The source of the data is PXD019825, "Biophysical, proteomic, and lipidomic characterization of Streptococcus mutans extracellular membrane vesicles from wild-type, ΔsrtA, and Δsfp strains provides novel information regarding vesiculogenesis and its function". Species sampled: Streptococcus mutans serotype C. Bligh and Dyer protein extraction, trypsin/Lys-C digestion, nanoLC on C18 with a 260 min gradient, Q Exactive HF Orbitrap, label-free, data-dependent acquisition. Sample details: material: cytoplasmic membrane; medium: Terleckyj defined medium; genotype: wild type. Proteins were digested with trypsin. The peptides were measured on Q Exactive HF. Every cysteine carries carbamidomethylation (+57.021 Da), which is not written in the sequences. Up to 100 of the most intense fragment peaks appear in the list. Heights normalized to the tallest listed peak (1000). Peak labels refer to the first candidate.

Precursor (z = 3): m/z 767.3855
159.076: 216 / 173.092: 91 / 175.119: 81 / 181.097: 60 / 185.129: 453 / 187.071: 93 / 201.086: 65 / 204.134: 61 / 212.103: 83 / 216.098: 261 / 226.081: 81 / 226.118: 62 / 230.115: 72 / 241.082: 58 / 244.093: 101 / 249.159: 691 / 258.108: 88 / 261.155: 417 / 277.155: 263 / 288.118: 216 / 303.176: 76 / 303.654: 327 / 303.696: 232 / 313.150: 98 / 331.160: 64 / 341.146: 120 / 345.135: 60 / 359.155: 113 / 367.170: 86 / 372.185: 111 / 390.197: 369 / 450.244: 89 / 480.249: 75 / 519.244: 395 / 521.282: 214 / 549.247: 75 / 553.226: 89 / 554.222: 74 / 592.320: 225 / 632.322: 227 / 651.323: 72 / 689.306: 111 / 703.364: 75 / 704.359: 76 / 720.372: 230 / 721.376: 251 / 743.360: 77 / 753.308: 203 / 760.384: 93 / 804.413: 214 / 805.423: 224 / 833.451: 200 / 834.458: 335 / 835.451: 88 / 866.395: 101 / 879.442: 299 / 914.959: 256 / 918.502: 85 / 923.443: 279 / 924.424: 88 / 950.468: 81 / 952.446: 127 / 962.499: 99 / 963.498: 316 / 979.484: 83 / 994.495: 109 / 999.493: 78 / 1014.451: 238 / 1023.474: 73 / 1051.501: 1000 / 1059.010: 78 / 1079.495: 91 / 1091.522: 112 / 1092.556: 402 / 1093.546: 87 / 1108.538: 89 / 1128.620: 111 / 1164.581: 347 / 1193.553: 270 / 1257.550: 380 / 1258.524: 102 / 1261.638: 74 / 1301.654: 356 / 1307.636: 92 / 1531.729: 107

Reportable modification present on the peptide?
Modifications to report: none.

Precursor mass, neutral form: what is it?
M = (m/z − 1.00728) × 3 = 2299.135 Da.

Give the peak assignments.
b2 (185.129) | y2 (204.134) | internal-ATG-H2O (212.103) | internal-EGG-H2O (226.081) | internal-ATG (230.115) | internal-EGG (244.093) | internal-GEA (258.108) | y3 (261.155) | internal-TGE (288.118) | internal-ATGE (359.155) | internal-TQH (367.170) | y4-H2O (372.185) | y4 (390.197) | y5 (519.244) | y6 (632.322) | y12++ (651.323) | y7-NH3 (743.360) | y7 (760.384) | y17++ (879.442) | y18++ (914.959) | y8 (923.443) | y19++ (979.484) | y9 (994.495) | b11 (999.493) | y10 (1051.501) | y11 (1164.581) | y12 (1301.654)

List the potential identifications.
IATGEAGGITQHIGAYQIEEGGK - 99%
Likely co-fragmented peptide: EPSQEELQAAFQR (2+), giving y1 (175.119) | y2 (303.176) | y3 (450.244) | y4 (521.282) | y5 (592.320) | y6 (720.372) | y8 (962.499)